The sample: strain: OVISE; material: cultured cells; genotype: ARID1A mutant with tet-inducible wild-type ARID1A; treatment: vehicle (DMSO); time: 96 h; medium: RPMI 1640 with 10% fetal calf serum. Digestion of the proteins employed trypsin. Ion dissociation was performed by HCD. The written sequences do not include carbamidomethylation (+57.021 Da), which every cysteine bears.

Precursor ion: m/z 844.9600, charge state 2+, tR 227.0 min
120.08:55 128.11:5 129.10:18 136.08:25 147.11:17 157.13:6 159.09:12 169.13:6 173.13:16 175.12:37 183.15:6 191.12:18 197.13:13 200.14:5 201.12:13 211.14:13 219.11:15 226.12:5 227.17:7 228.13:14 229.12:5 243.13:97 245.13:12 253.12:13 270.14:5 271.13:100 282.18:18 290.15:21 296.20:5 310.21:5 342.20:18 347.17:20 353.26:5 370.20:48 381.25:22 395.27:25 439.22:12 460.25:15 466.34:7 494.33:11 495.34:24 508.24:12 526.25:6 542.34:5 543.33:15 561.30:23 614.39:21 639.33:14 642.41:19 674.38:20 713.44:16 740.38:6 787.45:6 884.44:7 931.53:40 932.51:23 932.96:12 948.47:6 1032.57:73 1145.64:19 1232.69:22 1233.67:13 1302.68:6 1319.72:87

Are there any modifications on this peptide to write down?
Yes. The peptide carries the following: acetylation on the N-terminus.

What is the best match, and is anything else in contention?
[Acetyl]-DLVSSLTSGLLTIGDR 0.99

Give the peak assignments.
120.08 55 unassigned
128.11 5 unassigned
129.10 18 unassigned
136.08 25 unassigned
147.11 17 unassigned
157.13 6 unassigned
159.09 12 unassigned
169.13 6 unassigned
173.13 16 int(SL-CO)
175.12 37 y1
183.15 6 unassigned
191.12 18 unassigned
197.13 13 unassigned
200.14 5 unassigned
201.12 13 int(SL)
211.14 13 unassigned
219.11 15 unassigned
226.12 5 unassigned
227.17 7 int(LL)
228.13 14 unassigned
229.12 5 unassigned
243.13 97 a2
245.13 12 unassigned
253.12 13 b2-H2O
270.14 5 unassigned
271.13 100 b2
282.18 18 unassigned
290.15 21 y2
296.20 5 unassigned
310.21 5 unassigned
342.20 18 a3
347.17 20 y3
353.26 5 unassigned
370.20 48 b3
381.25 22 unassigned
395.27 25 unassigned
439.22 12 b4-H2O
460.25 15 y4
466.34 7 unassigned
494.33 11 unassigned
495.34 24 unassigned
508.24 12 unassigned
526.25 6 b5-H2O
542.34 5 unassigned
543.33 15 unassigned
561.30 23 y5
614.39 21 unassigned
639.33 14 b6-H2O
642.41 19 unassigned
674.38 20 y6
713.44 16 unassigned
740.38 6 b7-H2O
787.45 6 y7
884.44 7 b9-H2O
931.53 40 y9
932.51 23 unassigned
932.96 12 unassigned
948.47 6 unassigned
1032.57 73 y10
1145.64 19 y11
1232.69 22 y12
1233.67 13 unassigned
1302.68 6 y13-NH3
1319.72 87 y13